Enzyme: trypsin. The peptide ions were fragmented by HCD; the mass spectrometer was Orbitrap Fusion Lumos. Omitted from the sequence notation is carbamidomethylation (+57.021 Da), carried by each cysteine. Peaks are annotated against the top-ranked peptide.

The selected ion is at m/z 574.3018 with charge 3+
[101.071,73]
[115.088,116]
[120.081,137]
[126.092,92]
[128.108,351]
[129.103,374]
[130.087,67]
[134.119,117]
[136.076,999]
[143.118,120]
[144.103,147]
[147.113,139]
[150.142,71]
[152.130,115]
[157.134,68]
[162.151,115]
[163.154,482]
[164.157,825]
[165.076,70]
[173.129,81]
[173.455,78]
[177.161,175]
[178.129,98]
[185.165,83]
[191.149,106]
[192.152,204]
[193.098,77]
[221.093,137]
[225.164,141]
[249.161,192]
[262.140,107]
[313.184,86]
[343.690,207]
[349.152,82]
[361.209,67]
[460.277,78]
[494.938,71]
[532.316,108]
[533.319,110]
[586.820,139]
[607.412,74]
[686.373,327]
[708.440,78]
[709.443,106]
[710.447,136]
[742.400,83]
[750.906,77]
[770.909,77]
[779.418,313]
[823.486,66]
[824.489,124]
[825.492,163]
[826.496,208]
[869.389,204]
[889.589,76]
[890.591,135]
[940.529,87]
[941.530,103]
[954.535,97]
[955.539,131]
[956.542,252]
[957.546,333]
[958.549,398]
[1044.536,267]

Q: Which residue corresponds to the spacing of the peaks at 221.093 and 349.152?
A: The peaks are 128.059 apart, matching glutamine (Q) with residue mass 128.059.

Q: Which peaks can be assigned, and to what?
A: y1 (147.113), y2 (262.140), y3 (361.209), y4 (460.277), y6 (686.373), y6²⁺ (343.690), y9 (1044.536), y10²⁺ (586.820), y13²⁺ (750.906), y14²⁺ (779.418), b2 (221.093), b3 (349.152), y1-H2O (129.103), y1-NH3 (130.087), y13-NH3²⁺ (742.400), y14-NH3²⁺ (770.909), a2 (193.098), Q immonium (101.071), F immonium (120.081), Y immonium (136.076)

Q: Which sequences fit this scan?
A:
* YGQTVKPFNPEVVDK: almost certain, 99%

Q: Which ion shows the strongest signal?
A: Assignment for m/z 136.076: Y immonium, i.e. the immonium ion of tyrosine.

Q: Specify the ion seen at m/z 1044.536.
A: The peak at m/z 1044.536 comes from y9, that is, the last 9 residues (PFNPEVVDK), charge 1+.

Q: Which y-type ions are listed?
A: y1, y2, y3, y4, y6, y9, y10, y13 and y14.